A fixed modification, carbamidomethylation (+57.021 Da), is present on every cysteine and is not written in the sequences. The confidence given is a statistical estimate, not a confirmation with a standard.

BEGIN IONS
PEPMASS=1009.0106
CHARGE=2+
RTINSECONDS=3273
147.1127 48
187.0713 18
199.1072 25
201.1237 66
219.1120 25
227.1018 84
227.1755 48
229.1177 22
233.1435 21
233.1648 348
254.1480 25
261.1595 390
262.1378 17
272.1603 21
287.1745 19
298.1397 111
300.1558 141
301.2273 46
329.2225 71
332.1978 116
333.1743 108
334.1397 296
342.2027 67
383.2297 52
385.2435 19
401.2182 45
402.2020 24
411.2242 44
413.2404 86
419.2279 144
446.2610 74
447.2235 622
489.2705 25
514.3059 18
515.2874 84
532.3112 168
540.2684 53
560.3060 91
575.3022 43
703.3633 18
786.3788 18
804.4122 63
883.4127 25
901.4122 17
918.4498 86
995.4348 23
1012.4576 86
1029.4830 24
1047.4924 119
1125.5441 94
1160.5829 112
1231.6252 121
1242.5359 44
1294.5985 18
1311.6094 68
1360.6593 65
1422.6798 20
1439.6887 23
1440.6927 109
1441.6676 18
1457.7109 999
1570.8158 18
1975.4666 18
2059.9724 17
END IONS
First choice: LFADIPEALENTQEIADK, 99%
Elemental formula: C89H141N21O32
Theoretical neutral mass: 2016.0052 Da
Mass error: +0.7 ppm
Bond coverage: 16 of 17
From protein: DNA polymerase III subunit alpha (dnaE, P56157)
Peak annotations:
y1 147.1127
internal AD 187.0713
internal PE-CO 199.1072
internal DI-CO 201.1237
internal FA 219.1120
internal PE 227.1018
internal DI 229.1177
a2 233.1648
b2 261.1595
y2 262.1378
internal PEA 298.1397
internal ADI 300.1558
b3 332.1978
y3 333.1743
internal FAD 334.1397
internal IPEA 411.2242
a4 419.2279
y4 446.2610
b4 447.2235
a5 532.3112
internal PEALE 540.2684
b5 560.3060
y5 575.3022
y6 703.3633
y7 804.4122
y8-NH3 901.4122
y8 918.4498
y9-H2O 1029.4830
y9 1047.4924
y10 1160.5829
y11 1231.6252
y12 1360.6593
y13-H2O 1439.6887
y13-NH3 1440.6927
y13 1457.7109
y14 1570.8158

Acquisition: Sample conditions: organism: Helicobacter pylori. The peptides come from proteins digested with trypsin.